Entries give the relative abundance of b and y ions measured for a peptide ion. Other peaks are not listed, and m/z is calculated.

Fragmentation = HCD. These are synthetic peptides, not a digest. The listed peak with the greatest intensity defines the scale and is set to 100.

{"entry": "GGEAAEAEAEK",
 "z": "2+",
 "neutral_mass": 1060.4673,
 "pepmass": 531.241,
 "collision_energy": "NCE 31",
 "mass": [115.0502, 147.1128, 244.0928, 276.1554, 315.1299, 347.1925, 374.1796, 386.1670, 409.6982, 476.2351, 515.2096, 547.2722, 586.2467, 676.3148, 747.3519, 818.3890, 947.4316],
 "rel_int": [33, 9, 62, 10, 27, 24, 3, 9, 2, 15, 3, 49, 1, 66, 100, 67, 4],
 "assignment": ["b2", "y1", "b3", "y2", "b4", "y3", "y7++", "b5", "y8++", "y4", "b6", "y5", "b7", "y6", "y7", "y8", "y9"]}

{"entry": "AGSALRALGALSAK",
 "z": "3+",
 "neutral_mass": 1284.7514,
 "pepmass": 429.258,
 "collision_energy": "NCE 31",
 "mass": [129.0659, 147.1128, 216.0979, 218.1499, 305.1819, 399.2350, 418.2660, 443.7771, 489.3031, 500.3191, 535.8376, 546.3246, 556.3202, 579.3537, 607.8644, 627.3573, 659.4086, 730.4457, 740.4413, 797.4628, 1068.6160],
 "rel_int": [16, 17, 4, 14, 19, 1, 7, 5, 3, 31, 33, 21, 3, 65, 100, 4, 2, 3, 7, 6, 4],
 "assignment": ["b2", "y1", "b3", "y2", "y3", "b9++", "y4", "y9++", "y5", "y10++", "y11++", "y6", "b6", "y12++", "y13++", "b7", "y7", "y8", "b8", "b9", "b12"]}

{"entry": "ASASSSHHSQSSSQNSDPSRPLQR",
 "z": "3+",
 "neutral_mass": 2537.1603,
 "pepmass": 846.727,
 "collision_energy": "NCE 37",
 "mass": [159.0764, 175.1190, 230.1135, 317.1456, 427.2538, 513.3143, 628.2686, 736.3660, 765.3275, 779.8820, 843.9113, 852.3595, 853.5002, 887.4274, 955.9568, 980.4180, 1024.4862, 1068.0023, 1111.5183, 1155.0343, 1190.5529, 1685.6746],
 "rel_int": [5, 15, 2, 2, 100, 14, 9, 4, 5, 6, 5, 4, 29, 28, 29, 2, 6, 4, 3, 5, 3, 5],
 "assignment": ["b2", "y1", "b3", "b4", "y7++", "y4", "b7", "y13++", "b8", "y14++", "y15++", "b9", "y7", "y16++", "y17++", "b10", "y18++", "y19++", "y20++", "y21++", "y22++", "b17"]}

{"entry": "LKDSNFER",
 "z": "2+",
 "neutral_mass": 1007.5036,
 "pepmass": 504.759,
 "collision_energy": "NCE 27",
 "mass": [175.1190, 242.1863, 357.2133, 448.2170, 451.2299, 565.2729, 652.3049, 767.3318, 834.3992, 895.4268],
 "rel_int": [4, 17, 5, 53, 3, 3, 17, 100, 1, 5],
 "assignment": ["y1", "b2", "b3", "y7++", "y3", "y4", "y5", "y6", "b7", "y7"]}